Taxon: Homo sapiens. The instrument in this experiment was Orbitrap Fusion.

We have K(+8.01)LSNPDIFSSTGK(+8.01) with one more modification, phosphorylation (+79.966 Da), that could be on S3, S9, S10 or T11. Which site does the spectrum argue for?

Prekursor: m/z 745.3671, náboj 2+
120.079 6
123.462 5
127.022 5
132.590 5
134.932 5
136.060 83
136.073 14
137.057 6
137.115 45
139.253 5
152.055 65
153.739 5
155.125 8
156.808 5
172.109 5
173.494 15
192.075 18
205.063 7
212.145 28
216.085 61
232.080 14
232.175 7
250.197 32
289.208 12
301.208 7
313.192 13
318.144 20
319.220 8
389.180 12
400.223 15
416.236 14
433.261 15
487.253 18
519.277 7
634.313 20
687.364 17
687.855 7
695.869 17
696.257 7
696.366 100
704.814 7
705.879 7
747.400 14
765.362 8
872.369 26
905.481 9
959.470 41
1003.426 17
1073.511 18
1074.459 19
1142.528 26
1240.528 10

S3 accounts for y_5 at 487.253, y_6 at 634.313 and y_9 at 959.470, which S9 cannot do. Compatible with y_6 at 634.313, y_9 at 959.470 and y_10 at 1073.511: S3. Not compatible: S10. The fragment evidence, y_6 at 634.313, y_9 at 959.470 and y_10 at 1073.511, agrees with S3 but not with T11. S3 is the site: K(+8.01)LS(+79.97)NPDIFSSTGK(+8.01).

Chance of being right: 99%
Peak labels: 696.37 prec-H3PO4++, 137.12 y_1-H2O, 959.47 y_9, 250.20 b_2, 212.15 y_2, 1142.53 y_11-H3PO4, 634.31 y_6, 1073.51 y_10, 487.25 y_5, 400.22 y_4, 433.26 b_4-H3PO4, 747.40 y_7, 313.19 y_3, 1240.53 y_11, 905.48 b_8-H3PO4, 319.22 b_3-H3PO4, 155.13 y_1, 120.08 Imm-F